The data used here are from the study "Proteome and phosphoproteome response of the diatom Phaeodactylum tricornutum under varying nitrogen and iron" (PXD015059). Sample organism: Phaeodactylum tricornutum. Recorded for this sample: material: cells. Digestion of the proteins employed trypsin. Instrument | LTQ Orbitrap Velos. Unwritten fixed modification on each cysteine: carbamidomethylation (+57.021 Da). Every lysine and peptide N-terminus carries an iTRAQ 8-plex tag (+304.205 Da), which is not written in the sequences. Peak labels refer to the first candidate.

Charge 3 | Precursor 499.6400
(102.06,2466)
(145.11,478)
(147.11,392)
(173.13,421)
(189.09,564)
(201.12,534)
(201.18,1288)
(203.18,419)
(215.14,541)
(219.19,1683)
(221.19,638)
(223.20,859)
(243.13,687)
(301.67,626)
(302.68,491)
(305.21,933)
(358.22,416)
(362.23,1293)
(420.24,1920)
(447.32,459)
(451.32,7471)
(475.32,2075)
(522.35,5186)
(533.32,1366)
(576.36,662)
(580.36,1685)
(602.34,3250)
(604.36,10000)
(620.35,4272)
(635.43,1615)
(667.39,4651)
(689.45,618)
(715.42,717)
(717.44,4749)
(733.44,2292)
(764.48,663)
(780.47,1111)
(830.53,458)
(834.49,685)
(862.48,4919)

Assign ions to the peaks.
y(1) +K 451.32; y(2) +A 522.35; y(3) +L 635.43; y(4) +E 764.48; b(1) +D 420.24; b(2) +L 533.32; b(3) +S 620.35; b(4) +L 733.44; b(5) +E 862.48; b(3)-H2O 602.34; b(4)-H2O 715.42; a(5) 834.49; int LS-CO 173.13; int LS 201.12; int LE-CO 215.14; int LE 243.13; imm E 102.06; tag ion 305.21

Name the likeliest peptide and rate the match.
DLSLELAK
How sure: very high